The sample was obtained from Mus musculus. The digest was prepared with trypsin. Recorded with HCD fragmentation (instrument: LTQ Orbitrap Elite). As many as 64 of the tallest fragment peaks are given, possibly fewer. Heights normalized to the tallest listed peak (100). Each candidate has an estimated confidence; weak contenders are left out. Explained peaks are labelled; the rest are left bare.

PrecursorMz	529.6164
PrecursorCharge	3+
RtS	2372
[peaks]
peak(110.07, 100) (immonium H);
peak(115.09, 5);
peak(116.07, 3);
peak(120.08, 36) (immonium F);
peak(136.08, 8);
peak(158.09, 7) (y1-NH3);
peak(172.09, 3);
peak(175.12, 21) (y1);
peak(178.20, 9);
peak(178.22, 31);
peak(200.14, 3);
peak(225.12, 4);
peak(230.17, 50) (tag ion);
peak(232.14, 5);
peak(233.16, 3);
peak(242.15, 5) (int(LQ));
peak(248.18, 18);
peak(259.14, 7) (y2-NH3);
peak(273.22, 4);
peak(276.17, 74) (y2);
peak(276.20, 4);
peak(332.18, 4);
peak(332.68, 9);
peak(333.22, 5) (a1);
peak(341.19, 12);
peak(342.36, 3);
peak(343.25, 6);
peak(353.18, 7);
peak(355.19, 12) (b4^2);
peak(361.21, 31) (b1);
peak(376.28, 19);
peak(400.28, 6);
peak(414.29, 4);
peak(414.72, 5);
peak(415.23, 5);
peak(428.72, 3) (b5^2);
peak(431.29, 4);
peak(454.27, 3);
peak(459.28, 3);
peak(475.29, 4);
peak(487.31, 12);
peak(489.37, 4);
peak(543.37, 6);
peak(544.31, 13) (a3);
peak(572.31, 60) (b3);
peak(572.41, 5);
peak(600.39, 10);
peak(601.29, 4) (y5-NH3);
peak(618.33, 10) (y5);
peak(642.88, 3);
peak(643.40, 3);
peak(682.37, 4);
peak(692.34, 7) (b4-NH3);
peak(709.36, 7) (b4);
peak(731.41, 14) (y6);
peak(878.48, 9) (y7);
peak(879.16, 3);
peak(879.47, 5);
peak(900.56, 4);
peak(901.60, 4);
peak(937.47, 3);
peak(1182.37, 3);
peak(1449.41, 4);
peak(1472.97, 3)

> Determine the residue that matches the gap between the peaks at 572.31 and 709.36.
The gap is 137.05, which matches histidine (H), residue mass 137.06.

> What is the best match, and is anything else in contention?
[+229.1629]-MPNHFLQVDTR
Certainty: firm
Other possibilities: nothing close